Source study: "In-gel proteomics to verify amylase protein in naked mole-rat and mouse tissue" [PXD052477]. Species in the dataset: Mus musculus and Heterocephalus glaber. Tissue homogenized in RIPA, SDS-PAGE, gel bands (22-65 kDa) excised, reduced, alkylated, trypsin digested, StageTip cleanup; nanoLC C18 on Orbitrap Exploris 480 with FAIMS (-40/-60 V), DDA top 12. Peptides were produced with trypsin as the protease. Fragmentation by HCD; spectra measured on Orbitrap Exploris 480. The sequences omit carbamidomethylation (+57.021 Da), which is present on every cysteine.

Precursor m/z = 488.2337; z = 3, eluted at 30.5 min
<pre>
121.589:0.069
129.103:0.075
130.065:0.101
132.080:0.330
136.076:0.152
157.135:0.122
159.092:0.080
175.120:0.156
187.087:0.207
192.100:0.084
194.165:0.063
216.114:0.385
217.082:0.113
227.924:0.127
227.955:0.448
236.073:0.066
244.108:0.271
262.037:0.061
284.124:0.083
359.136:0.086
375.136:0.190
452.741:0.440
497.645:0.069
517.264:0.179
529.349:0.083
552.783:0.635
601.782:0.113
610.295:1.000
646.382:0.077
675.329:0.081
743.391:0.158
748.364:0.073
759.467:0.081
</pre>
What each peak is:
175.120 y1 +R
452.741 y8^2+
517.264 y9^2+ +E
552.783 y10^2+ +A
610.295 y11^2+ +D
244.108 b2 +GW
359.136 b3 +D
743.391 y6-NH3
601.782 y11-NH3^2+
216.114 a2
159.092 W immonium
Possible identities:
1) GWDAEGSPFRGQR: 90%
Mods: none | Chemical formula: C63H91N21O20 | Calculated monoisotopic mass: 1461.6749 Da | Explained intensity: 56% | Bond coverage: 5 of 12 | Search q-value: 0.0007